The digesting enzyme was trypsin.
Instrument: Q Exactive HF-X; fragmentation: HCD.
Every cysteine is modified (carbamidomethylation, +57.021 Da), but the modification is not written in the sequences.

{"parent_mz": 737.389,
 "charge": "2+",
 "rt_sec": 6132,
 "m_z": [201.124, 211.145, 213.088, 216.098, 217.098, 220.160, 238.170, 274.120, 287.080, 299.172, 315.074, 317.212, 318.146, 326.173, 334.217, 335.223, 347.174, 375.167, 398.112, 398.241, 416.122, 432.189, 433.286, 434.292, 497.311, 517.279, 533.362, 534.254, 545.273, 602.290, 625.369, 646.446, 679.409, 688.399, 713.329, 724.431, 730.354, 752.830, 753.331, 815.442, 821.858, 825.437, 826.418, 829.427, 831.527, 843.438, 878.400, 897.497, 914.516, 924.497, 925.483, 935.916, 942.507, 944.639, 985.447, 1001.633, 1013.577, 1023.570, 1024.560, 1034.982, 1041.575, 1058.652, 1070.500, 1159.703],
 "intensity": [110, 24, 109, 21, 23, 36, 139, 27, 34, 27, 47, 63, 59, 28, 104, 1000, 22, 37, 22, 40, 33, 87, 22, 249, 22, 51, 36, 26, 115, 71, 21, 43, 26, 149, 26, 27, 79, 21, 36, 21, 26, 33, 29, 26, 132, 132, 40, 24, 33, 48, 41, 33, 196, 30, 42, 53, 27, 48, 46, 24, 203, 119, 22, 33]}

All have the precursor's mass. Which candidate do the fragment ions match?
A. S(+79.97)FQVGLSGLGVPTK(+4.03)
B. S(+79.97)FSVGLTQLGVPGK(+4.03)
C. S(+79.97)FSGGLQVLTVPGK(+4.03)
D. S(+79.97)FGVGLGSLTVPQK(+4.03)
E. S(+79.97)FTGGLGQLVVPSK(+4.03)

Which one? E, S(+79.97)FTGGLGQLVVPSK(+4.03). Number of matched b and y ions: 2 for A, 3 for B, 3 for C, 2 for D and 11 for E.

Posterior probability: 0.99
Fragment annotation:
216.098  internal-TGG
217.098  b2-H3PO4
220.160  y2-H2O
238.170  y2
287.080  a2
299.172  internal-LGQ
315.074  b2
317.212  y3-H2O
318.146  b3-H3PO4
335.223  y3
375.167  b4-H3PO4
398.112  b3-H2O
398.241  internal-GQLV
416.122  b3
432.189  b5-H3PO4
434.292  y4
533.362  y5
545.273  b6-H3PO4
602.290  b7-H3PO4
646.446  y6
688.399  precursor-H3PO4++
730.354  b8-H3PO4
831.527  y8
843.438  b9-H3PO4
942.507  b10-H3PO4
1001.633  y10
1041.575  b11-H3PO4
1058.652  y11
1159.703  y12